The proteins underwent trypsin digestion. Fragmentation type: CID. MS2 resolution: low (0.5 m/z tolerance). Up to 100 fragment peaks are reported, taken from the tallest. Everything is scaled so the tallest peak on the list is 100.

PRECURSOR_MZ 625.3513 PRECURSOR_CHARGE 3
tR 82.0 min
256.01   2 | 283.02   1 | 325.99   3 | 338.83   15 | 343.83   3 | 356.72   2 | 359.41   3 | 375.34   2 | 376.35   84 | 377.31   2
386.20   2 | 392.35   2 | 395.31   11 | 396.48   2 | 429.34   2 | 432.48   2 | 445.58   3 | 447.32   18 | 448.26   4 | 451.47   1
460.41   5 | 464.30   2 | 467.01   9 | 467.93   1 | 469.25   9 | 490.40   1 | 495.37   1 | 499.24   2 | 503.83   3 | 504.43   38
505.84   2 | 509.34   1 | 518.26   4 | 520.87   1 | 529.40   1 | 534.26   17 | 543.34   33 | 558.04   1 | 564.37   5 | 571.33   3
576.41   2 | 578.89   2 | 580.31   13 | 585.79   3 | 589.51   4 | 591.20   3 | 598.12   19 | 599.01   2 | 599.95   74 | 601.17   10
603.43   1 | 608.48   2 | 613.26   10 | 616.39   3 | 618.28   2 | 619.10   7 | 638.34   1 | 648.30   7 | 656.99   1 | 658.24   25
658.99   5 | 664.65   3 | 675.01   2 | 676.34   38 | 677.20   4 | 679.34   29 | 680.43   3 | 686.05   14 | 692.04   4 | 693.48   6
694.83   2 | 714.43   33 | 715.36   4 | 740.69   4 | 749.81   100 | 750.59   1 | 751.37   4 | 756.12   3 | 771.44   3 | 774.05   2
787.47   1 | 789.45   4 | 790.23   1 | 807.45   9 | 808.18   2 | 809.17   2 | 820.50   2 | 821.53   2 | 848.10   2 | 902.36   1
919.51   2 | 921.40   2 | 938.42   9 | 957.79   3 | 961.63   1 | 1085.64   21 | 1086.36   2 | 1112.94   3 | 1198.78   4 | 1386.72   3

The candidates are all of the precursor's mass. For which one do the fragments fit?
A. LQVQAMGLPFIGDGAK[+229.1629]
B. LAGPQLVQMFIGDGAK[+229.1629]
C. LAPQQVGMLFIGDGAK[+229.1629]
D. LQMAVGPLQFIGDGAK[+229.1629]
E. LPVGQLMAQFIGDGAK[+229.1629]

Candidate B: LAGPQLVQMFIGDGAK[+229.1629]. Matches among the b and y ions: 12 for A, 19 for B, 14 for C, 17 for D and 14 for E.

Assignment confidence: near certain
Labelled peaks: y1 +K[+229.1629] 376.35, y2 +A 447.32, y3 +G 504.43, y5 +GD 676.34, y5++ 338.83, y9++ 598.12, b5 467.01, b6 +L 580.31, b7 +V 679.34, b8 +Q 807.45, b9 +M 938.42, b10 +F 1085.64, b10++ 543.34, b11 +I 1198.78, b11++ 599.95, b13++ +GD 686.05, b14++ +G 714.43, b15++ +A 749.81, y5-H2O 658.24, y6-H2O 771.44, y6++ or b8-H2O++ 395.31, y8++ or b10-H2O++ 534.26, y1 13C 377.31, y2 13C 448.26, b5 13C 467.93, y5 13C 677.20, b7 13C 680.43